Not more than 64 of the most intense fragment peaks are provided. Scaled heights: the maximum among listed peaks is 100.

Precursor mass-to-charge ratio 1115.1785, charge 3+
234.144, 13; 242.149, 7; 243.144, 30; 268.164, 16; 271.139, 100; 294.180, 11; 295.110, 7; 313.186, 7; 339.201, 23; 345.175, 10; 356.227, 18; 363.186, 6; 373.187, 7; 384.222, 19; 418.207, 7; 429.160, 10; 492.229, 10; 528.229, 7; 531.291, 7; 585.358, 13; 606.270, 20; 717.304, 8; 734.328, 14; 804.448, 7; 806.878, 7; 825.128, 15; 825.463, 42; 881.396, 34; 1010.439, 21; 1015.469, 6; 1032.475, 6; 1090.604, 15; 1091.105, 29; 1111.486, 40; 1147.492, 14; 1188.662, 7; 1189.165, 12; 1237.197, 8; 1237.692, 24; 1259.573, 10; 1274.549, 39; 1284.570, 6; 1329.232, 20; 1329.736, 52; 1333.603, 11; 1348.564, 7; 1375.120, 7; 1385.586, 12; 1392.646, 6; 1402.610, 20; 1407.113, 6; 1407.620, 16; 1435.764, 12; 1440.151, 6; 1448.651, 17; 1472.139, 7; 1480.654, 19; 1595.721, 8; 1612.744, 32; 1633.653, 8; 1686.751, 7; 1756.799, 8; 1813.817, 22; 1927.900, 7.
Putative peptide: GAAAIFM[Oxidation]MQLDDHLGGSPIQYTEFQNEESK
ID confidence: high
Competing matches: GAAAIFMM[Oxidation]QLDDHLGGSPIQYTEFQNEESK (very low)
The doubt is over which residue is modified.
Molecular formula: C145H219N37O50S2 | Calculated mass: 3342.5173 Da | Error: -1.1 ppm | Backbone bonds with an ion: 18 of 29 | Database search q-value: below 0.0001 | From protein: Scinderin like a (scinla, A0A671V506) | Protein's organism: Sparus aurata | Observed mass: 3342.514 Da
Assigned peaks (top candidate): 271.139 = b4; 1111.486 = y9; 1274.549 = y10; 881.396 = y7; 1612.744 = y13; 243.144 = a4; 339.201 = PIQ internal; 1813.817 = y16; 1010.439 = y8; 606.270 = y5; 1402.610 = y11; 384.222 = b5; 1480.654 = y25^2; 356.227 = a5; 1448.651 = y25-64^2; 1407.620 = y24^2 iso1; 734.328 = y6; 234.144 = y2; 1385.586 = y11-17; 1333.603 = y23^2; 1259.573 = y22-17^2; 492.229 = y4; 345.175 = y3-18; 1756.799 = y15; 717.304 = y6-17; 1595.721 = y13-17; 531.291 = b6; 1375.120 = y24-64^2; 242.149 = QL internal; 295.110 = FM[Oxidation] internal; 806.878 = y13^2; 1472.139 = y25-17^2; 373.187 = MQL internal; 363.186 = y3; 1032.475 = y18^2; 1407.113 = y24^2

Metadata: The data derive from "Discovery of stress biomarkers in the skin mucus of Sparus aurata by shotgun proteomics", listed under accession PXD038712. Sampled organism(s): Sparus aurata. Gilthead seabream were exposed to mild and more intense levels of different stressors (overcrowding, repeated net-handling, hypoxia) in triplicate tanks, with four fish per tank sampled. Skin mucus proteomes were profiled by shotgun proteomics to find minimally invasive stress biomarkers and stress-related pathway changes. Conditions of this sample: material: skin mucus; treatment: hypoxia. Proteins were digested with trypsin. MS instrument: Q Exactive.